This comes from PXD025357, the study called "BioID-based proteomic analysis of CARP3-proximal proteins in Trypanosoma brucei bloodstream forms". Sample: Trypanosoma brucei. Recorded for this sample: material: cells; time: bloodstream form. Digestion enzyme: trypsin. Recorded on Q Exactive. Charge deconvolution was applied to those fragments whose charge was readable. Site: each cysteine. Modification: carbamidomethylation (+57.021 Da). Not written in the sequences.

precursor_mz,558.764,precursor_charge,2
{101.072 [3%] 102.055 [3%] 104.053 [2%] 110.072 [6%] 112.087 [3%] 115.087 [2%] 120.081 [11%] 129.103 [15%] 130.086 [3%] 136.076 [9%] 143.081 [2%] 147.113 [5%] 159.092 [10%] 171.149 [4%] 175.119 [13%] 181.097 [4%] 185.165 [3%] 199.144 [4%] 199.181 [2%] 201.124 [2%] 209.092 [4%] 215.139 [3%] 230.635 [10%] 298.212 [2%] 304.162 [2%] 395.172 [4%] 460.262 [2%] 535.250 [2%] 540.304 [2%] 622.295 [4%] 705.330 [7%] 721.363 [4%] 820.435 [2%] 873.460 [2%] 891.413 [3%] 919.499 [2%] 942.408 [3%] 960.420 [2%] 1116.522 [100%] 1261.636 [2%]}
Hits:
1. [Gln->pyro-Glu]-QPWFDRER (very high, 99%)
Matched intensity: 64%
Protein match: ribose-phosphate diphosphokinase (Tb11.02.0530, Q386K8)
Protein positions: 281-288
Species: Trypanosoma brucei
Neutral mass: 1115.513 Da
Fragment ions: 175.12 is y1, 304.16 is y2, 460.26 is y3, 209.09 is b2, 395.17 is b3, 942.41 is b7, 705.33 is y5-NH3, 891.41 is y6-NH3, 181.10 is a2, 1116.52 is parent, 101.07 is imm(Q), 102.06 is imm(E), 112.09 is imm(R-NH3), 120.08 is imm(F), 159.09 is imm(W)